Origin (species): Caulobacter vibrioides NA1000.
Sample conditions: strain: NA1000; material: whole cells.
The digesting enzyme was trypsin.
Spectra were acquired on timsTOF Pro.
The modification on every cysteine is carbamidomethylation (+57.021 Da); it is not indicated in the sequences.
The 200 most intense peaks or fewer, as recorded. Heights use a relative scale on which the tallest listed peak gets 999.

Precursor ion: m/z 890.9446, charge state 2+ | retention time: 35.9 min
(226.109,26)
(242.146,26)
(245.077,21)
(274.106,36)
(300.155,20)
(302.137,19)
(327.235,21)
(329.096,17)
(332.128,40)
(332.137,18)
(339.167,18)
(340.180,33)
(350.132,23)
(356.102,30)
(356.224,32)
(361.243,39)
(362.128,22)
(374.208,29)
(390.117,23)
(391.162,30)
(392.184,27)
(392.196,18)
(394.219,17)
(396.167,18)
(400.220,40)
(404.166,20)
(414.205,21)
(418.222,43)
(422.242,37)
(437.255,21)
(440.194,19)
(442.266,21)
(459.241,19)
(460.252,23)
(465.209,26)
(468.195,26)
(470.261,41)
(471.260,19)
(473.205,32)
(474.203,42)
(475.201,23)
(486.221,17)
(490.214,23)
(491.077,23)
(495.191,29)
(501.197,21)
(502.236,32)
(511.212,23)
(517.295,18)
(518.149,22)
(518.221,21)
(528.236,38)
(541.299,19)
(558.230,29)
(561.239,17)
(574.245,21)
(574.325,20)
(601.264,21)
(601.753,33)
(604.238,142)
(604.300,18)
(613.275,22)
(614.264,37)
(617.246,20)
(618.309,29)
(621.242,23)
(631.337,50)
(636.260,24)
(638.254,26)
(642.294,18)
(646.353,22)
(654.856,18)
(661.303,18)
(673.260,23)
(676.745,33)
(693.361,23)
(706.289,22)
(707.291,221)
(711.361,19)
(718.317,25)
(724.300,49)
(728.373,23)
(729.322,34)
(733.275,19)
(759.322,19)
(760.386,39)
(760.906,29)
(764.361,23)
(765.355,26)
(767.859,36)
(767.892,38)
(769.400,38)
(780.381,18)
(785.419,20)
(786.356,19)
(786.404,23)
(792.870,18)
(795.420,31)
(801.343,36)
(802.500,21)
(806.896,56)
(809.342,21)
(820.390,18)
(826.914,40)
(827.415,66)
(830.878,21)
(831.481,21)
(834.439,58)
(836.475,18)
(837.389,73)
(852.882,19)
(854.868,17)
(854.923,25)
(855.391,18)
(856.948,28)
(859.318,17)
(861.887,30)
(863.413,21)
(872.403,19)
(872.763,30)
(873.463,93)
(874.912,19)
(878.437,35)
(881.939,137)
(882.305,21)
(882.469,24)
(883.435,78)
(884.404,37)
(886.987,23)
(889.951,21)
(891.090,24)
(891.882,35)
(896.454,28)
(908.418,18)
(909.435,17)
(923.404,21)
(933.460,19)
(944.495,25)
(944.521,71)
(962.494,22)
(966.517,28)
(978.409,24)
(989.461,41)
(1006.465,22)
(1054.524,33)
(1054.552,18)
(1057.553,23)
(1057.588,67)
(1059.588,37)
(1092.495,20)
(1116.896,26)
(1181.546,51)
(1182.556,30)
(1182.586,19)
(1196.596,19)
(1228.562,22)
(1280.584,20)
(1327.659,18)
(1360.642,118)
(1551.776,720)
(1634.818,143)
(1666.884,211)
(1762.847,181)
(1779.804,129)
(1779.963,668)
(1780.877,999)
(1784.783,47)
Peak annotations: y4 at 418.22 | y5 +V at 517.30 | y6 +G at 574.33 | y7 +G at 631.34 | y8 +E at 760.39 | y9 +L at 873.46 | y10 +A at 944.50 | y11 +L at 1057.59 | y15 at 1551.78 | y16(2+) +T at 826.91 | b5 at 474.20 | b6 +S at 561.24 | b7 +Y at 724.30 | b8 +L at 837.39 | b9 +A at 908.42 | y4-H2O at 400.22 | y16-H2O at 1634.82 | b7-H2O at 706.29 | precursor-H2O(2+) at 881.94 | precursor at 1780.88 | internal-LEG at 300.16 | internal-PM[Oxidation]S at 332.13 | internal-PM[Oxidation]SY at 495.19 | y16(2+) M+1 at 827.42
Assignment: AGTPM[Oxidation]SYLALEGGVEAAK
Confidence: almost certain, 99%
Modified residues: oxidation on M5; Calculated monoisotopic mass: 1779.8713 Da; Precursor mass error: +1.9 ppm; Explained intensity: 35%; Cleavages seen: 12 of 17; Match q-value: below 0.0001; Protein's organism: Caulobacter vibrioides; Measured neutral mass: 1779.875 Da; Residues whose order the peaks leave open: A1-G2, P4-M5, E15-K18